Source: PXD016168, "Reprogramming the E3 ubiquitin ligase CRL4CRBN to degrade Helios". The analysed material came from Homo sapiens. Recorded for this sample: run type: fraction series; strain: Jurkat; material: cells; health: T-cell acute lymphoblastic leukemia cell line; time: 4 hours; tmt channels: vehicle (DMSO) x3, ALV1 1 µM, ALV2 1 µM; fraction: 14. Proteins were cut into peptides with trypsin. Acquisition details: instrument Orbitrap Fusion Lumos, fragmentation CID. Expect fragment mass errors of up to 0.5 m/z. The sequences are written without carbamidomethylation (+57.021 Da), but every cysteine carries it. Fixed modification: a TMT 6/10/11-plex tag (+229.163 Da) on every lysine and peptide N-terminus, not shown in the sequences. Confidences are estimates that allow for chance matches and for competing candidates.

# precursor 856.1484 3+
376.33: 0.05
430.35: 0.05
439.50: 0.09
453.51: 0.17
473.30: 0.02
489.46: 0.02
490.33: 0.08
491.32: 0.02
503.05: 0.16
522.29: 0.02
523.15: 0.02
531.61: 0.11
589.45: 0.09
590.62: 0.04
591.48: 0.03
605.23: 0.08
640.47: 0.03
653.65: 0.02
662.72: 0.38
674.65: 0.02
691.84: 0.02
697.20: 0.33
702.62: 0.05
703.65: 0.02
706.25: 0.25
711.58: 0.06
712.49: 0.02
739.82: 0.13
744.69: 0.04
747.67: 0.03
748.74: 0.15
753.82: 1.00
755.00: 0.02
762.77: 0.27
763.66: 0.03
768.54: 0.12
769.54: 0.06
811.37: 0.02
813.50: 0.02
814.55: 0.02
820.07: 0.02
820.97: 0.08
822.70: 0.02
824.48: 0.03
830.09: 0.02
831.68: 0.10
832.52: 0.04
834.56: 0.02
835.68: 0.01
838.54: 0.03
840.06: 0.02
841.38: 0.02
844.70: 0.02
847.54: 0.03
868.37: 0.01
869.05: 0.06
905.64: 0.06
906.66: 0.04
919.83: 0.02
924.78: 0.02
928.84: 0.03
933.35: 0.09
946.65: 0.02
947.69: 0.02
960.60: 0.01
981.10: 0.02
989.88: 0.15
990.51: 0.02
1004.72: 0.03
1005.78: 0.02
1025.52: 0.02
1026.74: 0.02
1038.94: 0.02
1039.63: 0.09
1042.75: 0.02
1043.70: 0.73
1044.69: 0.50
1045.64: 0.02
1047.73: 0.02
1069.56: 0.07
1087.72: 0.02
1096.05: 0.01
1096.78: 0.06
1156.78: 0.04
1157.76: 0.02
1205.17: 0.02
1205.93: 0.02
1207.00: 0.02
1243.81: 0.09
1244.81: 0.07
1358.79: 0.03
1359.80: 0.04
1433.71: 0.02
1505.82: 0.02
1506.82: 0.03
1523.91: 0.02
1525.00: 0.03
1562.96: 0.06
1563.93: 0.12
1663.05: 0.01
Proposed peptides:
1. TVPLAGHVGFDSLPDQ(+0.98)LVNK	0.95
Formula: C111[13C]8H190N26[15N]2O34; Calculated monoisotopic mass: 2565.4208 Da; Precursor mass error: +1.0 ppm; Backbone bonds with an ion: 15 of 19; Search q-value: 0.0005; Protein: Septin-6 (SEPTIN6, Q14141); Organism: Homo sapiens; Neutral mass: 2565.423 Da; Residues whose order the peaks leave open: T1-V2, P3-L4, P14-Q16
Matched peaks:
376.33: y1
430.35: b2
453.51: b7++
490.33: y2
491.32: y2 M+1
503.05: b8++
531.61: b9++
589.45: y3
590.62: y3 M+1
605.23: b10++
640.47: b4
662.72: b11++
697.20: b12-H2O++
702.62: y4
703.65: y4 M+1
706.25: b12++
711.58: b5
712.49: b5 M+1
753.82: y11++
762.77: b13++
768.54: b6
769.54: b6 M+1
831.68: y5 or y13++
905.64: b7
906.66: b7 M+1
933.35: b16++
989.88: b17++
1004.72: b8
1005.78: b8 M+1
1043.70: y7
1044.69: y7 M+1
1156.78: y8
1157.76: y8 M+1
1243.81: y9
1244.81: y9 M+1
1358.79: y10
1523.91: b13
1562.96: y12